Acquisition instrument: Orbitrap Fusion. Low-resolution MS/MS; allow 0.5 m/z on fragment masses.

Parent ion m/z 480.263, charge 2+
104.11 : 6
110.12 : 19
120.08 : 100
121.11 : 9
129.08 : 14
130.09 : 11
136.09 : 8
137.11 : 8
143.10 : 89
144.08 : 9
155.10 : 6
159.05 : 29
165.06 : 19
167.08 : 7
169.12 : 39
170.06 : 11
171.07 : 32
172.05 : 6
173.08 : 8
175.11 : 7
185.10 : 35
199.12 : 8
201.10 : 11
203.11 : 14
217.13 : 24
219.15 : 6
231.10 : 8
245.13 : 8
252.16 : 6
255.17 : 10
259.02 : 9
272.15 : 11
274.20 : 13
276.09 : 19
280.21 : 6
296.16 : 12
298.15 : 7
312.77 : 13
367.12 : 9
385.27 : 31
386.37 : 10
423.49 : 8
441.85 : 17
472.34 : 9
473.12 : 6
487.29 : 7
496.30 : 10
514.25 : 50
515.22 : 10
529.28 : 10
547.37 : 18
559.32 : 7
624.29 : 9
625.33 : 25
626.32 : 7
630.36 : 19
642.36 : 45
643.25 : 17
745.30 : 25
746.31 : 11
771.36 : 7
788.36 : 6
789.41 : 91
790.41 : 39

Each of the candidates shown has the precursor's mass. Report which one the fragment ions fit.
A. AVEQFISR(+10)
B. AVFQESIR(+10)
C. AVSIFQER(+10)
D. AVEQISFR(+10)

(B)

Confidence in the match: 99%
Annotation: [(120.08, "imm F"), (143.10, "a2"), (167.08, "y1-18"), (171.07, "b2"), (185.10, "y1"), (280.21, "y2-18"), (298.15, "y2"), (385.27, "y3"), (386.37, "y3 M+1"), (496.30, "y4-18"), (514.25, "y4"), (515.22, "y4 M+1"), (624.29, "y5-18"), (625.33, "y5-17"), (626.32, "y5-17 M+1"), (642.36, "y5"), (643.25, "y5 M+1"), (771.36, "y6-18"), (789.41, "y6"), (790.41, "y6 M+1")]